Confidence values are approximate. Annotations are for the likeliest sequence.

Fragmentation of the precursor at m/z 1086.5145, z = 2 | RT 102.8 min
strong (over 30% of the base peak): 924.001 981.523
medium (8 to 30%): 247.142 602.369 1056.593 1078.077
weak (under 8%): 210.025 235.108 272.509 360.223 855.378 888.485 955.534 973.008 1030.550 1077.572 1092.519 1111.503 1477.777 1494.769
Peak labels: 855.38 = y8; 247.14 = b2; 360.22 = b3; 602.37 = b5; 955.53 = b9; 1056.59 = b10
Ranked matches:
1) FVIKNPNAATTC(cam)GC(cam)GQSFSI, 0.90
Modified residues: carbamidomethylation on C12 and carbamidomethylation on C14 | Calculated monoisotopic mass: 2171.0140 Da | Mass error: +0.2 ppm | Intensity explained: 20% | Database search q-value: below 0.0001 | Precursor neutral mass: 2171.014 Da | Stretches of unproven order: F1-V2, K4-N5, P6-A9, T11-C12, G13-I20

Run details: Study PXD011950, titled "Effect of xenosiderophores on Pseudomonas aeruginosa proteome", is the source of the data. Derived from Pseudomonas aeruginosa PAO1. The proteins were cleaved with trypsin. Acquisition was done on Q Exactive.